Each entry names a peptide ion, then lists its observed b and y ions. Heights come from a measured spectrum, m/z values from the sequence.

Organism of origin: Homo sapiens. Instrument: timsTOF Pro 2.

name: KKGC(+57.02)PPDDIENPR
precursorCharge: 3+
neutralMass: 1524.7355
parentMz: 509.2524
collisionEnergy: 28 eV
masses: [237.63, 272.17, 314.22, 372.19, 386.21, 449.71, 474.25, 478.23, 506.25, 515.26, 526.75, 570.77, 571.30, 606.77, 628.34, 743.37, 783.38, 858.40, 898.41, 955.45, 1011.49, 1052.50]
heights: [14, 20, 11, 14, 13, 17, 42, 16, 14, 27, 100, 16, 7, 10, 9, 26, 6, 14, 13, 20, 5, 17]
label: ["b4++", "y2", "b3", "y6++", "y3", "b8++", "b4", "y8++", "b9++", "y4", "y9++", "b10++", "b5", "y10++", "y5", "y6", "b7", "y7", "b8", "y8", "b9", "y9"]

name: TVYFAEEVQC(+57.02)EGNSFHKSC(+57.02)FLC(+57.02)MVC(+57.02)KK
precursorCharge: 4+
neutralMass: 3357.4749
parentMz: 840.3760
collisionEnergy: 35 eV
masses: [201.12, 364.19, 511.26, 582.29, 666.80, 825.38, 840.38, 872.91, 939.45, 1001.96, 1146.50, 1211.02, 1260.06, 1324.58, 1424.62]
heights: [66, 26, 42, 72, 88, 100, 18, 73, 47, 59, 74, 53, 65, 50, 34]
label: ["b2", "b3", "b4", "b5", "y10++", "y6", "b7", "y13++", "b8", "y16++", "y18++", "b20++", "y20++", "y21++", "y23++"]

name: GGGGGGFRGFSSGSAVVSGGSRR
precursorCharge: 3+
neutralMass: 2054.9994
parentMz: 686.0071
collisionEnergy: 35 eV
masses: [444.75, 532.30, 584.76, 603.81, 619.33, 705.86, 718.40, 762.86, 791.37, 817.46, 850.40, 888.50, 937.43, 941.45, 1081.48, 1168.51, 1239.55, 1338.62, 1437.69]
heights: [100, 98, 62, 48, 91, 93, 41, 34, 66, 77, 14, 86, 43, 61, 44, 39, 58, 30, 46]
label: ["y9++", "y5", "b14++", "y13++", "y6", "y15++", "y7", "b18++", "b19++", "y8", "b10", "y9", "b11", "b22++", "b13", "b14", "b15", "b16", "b17"]

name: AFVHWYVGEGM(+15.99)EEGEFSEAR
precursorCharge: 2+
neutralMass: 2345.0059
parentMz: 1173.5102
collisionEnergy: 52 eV
masses: [455.24, 641.32, 804.38, 903.45, 924.41, 1089.52, 1257.51, 1386.55, 1443.57]
heights: [65, 71, 78, 100, 22, 45, 74, 59, 48]
label: ["b4", "b5", "b6", "b7", "y8", "b9", "y11", "y12", "y13"]

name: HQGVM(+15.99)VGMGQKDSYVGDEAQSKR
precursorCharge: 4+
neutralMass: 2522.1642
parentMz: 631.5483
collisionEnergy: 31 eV
masses: [363.17, 422.21, 457.20, 569.25, 725.34, 741.86, 805.89, 833.41, 834.40, 845.89, 856.38, 899.92, 913.40, 928.43, 977.97]
heights: [42, 57, 44, 100, 30, 51, 31, 24, 34, 15, 31, 47, 24, 67, 29]
label: ["b7++", "b4", "b9++", "b5", "b7", "y13++", "y14++", "y7", "y15++", "b16++", "b8", "y16++", "b9", "y17++", "y18++"]

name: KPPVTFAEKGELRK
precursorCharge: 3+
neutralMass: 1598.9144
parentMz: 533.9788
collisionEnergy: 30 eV
masses: [303.21, 365.73, 528.30, 589.83, 602.36, 639.36, 687.89, 730.46, 736.42, 859.50, 930.54, 1077.61, 1184.63]
heights: [18, 38, 34, 30, 17, 21, 100, 15, 24, 15, 13, 12, 2]
label: ["y2", "y6++", "b10++", "y10++", "y5", "y11++", "y12++", "y6", "y13++", "y7", "y8", "y9", "b11"]

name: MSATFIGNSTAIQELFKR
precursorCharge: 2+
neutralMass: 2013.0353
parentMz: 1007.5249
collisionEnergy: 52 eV
masses: [290.12, 303.21, 391.16, 450.28, 538.23, 563.37, 651.32, 692.41, 708.34, 820.47, 822.38, 909.41, 933.55, 1004.59, 1105.64, 1192.67, 1306.71, 1363.73, 1476.82, 1623.89]
heights: [57, 61, 79, 100, 76, 65, 56, 60, 8, 18, 22, 52, 71, 22, 58, 75, 46, 20, 73, 42]
label: ["b3", "y2", "b4", "y3", "b5", "y4", "b6", "y5", "b7", "y6", "b8", "b9", "y7", "y8", "y9", "y10", "y11", "y12", "y13", "y14"]

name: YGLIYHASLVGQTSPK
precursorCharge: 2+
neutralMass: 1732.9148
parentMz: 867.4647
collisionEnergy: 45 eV
masses: [244.17, 331.20, 334.18, 432.25, 447.26, 560.30, 610.32, 617.33, 716.39, 747.38, 818.42, 829.48, 905.45, 916.51, 987.55, 1018.54, 1117.60, 1124.61, 1174.63, 1287.67, 1400.75, 1403.73]
heights: [45, 35, 44, 100, 48, 56, 23, 33, 44, 55, 12, 46, 18, 30, 45, 37, 11, 24, 20, 22, 27, 28]
label: ["y2", "y3", "b3", "y4", "b4", "y5", "b5", "y6", "y7", "b6", "b7", "y8", "b8", "y9", "y10", "b9", "b10", "y11", "b11", "y12", "y13", "b13"]

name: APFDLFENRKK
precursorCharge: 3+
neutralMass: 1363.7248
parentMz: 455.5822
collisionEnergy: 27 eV
masses: [273.18, 411.24, 467.78, 525.29, 545.35, 598.82, 647.35, 674.39, 821.46, 934.55, 1049.57]
heights: [65, 66, 47, 43, 40, 100, 60, 92, 63, 38, 40]
label: ["y4++", "y6++", "y7++", "y8++", "y4", "y9++", "y10++", "y5", "y6", "y7", "y8"]

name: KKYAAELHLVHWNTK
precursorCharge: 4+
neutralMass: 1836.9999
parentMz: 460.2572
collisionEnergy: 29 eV
masses: [362.20, 420.26, 449.25, 491.30, 517.78, 548.28, 562.33, 574.32, 638.84, 674.36, 685.34, 691.38, 709.88, 784.41, 804.46, 897.49, 941.52, 1034.55, 1054.60]
heights: [33, 58, 64, 38, 55, 65, 62, 64, 90, 80, 36, 37, 32, 100, 33, 36, 26, 51, 17]
label: ["y3", "b3", "y7++", "b4", "y8++", "y4", "b5", "y9++", "y10++", "y11++", "y5", "b6", "y12++", "y6", "b7", "y7", "b8", "y8", "b9"]

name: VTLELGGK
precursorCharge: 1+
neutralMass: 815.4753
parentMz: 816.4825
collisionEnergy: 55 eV
masses: [201.12, 261.16, 314.21, 374.24, 443.25, 503.28, 556.33, 616.37, 670.38, 717.41]
heights: [58, 44, 58, 100, 73, 52, 30, 72, 32, 48]
label: ["b2", "y3", "b3", "y4", "b4", "y5", "b5", "y6", "b7", "y7"]

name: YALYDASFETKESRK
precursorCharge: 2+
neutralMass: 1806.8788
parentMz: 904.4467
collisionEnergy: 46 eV
masses: [235.11, 348.19, 626.28, 647.38, 697.32, 748.43, 877.47, 1024.54, 1111.57, 1182.61, 1297.64, 1460.70, 1644.82]
heights: [93, 81, 68, 62, 50, 58, 56, 37, 45, 100, 59, 22, 49]
label: ["b2", "b3", "b5", "y5", "b6", "y6", "y7", "y8", "y9", "y10", "y11", "y12", "y14"]

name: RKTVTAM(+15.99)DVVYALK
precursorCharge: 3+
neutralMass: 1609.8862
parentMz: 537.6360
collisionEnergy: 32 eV
masses: [260.20, 331.23, 386.25, 402.72, 460.24, 477.75, 485.32, 494.30, 513.27, 563.79, 586.37, 593.37, 657.40, 692.43, 804.44, 807.46, 919.47, 954.50, 1018.53, 1025.53, 1117.60, 1126.58]
heights: [37, 22, 51, 52, 70, 77, 100, 61, 65, 42, 58, 65, 52, 38, 24, 83, 39, 93, 28, 67, 6, 55]
label: ["y2", "y3", "b3", "b7++", "b8++", "y8++", "b4", "y4", "y9++", "y10++", "b5", "y5", "b6", "y6", "b7", "y7", "b8", "y8", "b9", "y9", "b10", "y10"]